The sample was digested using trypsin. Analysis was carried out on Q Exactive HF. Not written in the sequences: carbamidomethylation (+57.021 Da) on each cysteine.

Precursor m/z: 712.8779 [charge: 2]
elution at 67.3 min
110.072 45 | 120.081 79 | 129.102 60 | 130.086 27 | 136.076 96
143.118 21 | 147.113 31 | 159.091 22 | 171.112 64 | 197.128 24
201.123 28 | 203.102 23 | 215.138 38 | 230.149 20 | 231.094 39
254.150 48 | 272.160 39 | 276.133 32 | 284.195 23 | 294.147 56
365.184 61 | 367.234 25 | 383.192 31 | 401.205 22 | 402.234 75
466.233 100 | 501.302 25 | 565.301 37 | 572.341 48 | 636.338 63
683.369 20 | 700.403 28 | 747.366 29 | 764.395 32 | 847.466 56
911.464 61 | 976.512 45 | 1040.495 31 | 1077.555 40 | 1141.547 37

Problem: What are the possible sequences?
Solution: LGLTEFQAVTAM[Oxidation]K [very strong]

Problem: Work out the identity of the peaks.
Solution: 466.233 [y(4)+] | 120.081 [immonium F] | 402.234 [y(4)-CH4SO+] | 171.112 [b(2)+] | 636.338 [y(6)+] | 365.184 [y(3)+] | 911.464 [y(8)+] | 129.102 [y(1)-H2O+] | 847.466 [y(8)-CH4SO+] | 294.147 [y(2)+] | 254.150 [int. GLT-H2O] | 572.341 [y(6)-CH4SO+] | 976.512 [y(9)-CH4SO+] | 1077.555 [y(10)-CH4SO+] | 272.160 [int. GLT] | 215.138 [int. LT] | 1141.547 [y(10)+] | 565.301 [y(5)+] | 276.133 [int. FQ] | 764.395 [y(7)+] | 1040.495 [y(9)+] | 147.113 [y(1)+] | 747.366 [y(7)-NH3+] | 201.123 [int. VT] | 130.086 [y(1)-NH3+] | 501.302 [y(5)-CH4SO+] | 367.234 [b(4)-H2O+] | 197.128 [int. LT-H2O] | 284.195 [b(3)+] | 401.205 [int. GLTE] | 143.118 [a(2)+] | 230.149 [y(2)-CH4SO+]

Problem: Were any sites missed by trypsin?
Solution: Missed cleavages: none.